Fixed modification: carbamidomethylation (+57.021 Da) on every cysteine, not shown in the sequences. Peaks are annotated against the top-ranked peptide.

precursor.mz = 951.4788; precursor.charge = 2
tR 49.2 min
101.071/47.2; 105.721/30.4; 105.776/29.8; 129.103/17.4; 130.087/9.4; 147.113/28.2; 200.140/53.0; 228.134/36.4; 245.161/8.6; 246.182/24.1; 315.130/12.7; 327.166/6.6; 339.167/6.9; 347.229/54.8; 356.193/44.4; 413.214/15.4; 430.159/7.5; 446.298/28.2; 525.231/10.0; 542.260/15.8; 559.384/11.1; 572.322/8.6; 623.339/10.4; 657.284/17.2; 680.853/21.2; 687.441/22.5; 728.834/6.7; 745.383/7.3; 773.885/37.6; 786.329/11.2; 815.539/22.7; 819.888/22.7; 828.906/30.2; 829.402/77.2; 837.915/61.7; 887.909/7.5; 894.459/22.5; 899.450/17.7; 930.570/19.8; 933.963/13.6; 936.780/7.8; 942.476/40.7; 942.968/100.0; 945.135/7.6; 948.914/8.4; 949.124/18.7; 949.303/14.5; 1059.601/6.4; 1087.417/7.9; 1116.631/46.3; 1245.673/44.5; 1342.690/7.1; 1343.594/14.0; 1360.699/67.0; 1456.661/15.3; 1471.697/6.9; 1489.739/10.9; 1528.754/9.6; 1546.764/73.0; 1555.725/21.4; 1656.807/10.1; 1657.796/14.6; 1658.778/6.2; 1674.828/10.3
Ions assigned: imm Q (101.071), y1-H2O (129.103), y1-NH3 (130.087), y1 (147.113), a2 (200.140), b2 (228.134), y2 (246.182), internal-QGE (315.130), b3-NH3 (339.167), y3 (347.229), b3 (356.193), b4 (413.214), internal-QGEN(deam) (430.159), y4 (446.298), b5-NH3 (525.231), b5 (542.260), y5 (559.384), y12++ (623.339), b6 (657.284), y13++ (680.853), y7 (687.441), b14++ (728.834), y14++ (745.383), y15++ (773.885), b7 (786.329), y8 (815.539), b16-H2O++ (819.888), y16-H2O++ (828.906), y16-NH3++ (829.402), y16++ (837.915), y17++ (894.459), y9 (930.570), p-H2O++ (942.476), p-NH3++ (942.968), y10 (1059.601), b10 (1087.417), y11 (1116.631), y12 (1245.673), y13-H2O (1342.690), y13 (1360.699), b14 (1456.661), y14 (1489.739), y15-H2O (1528.754), y15 (1546.764), b15 (1555.725), y16-H2O (1656.807), y16-NH3 (1657.796), y16 (1674.828)
Candidates:
#1 NLQGEN(deam)EGEDKGAIVTVK, 99%
Modified residues: deamidation on N6
Calculated mass: 1900.9378 Da
Error: +2.8 ppm
Matched intensity: 86%
Bonds covered: 16 of 17
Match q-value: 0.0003
Observed mass: 1900.943 Da
Order not shown by the fragments: G12-A13

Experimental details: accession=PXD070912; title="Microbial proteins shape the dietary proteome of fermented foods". Sample conditions: material: tempeh; extract: SDS lysate, S-Trap tryptic peptides. Proteolysis was carried out with trypsin. Fragmentation: HCD; instrument: Orbitrap Exploris 480.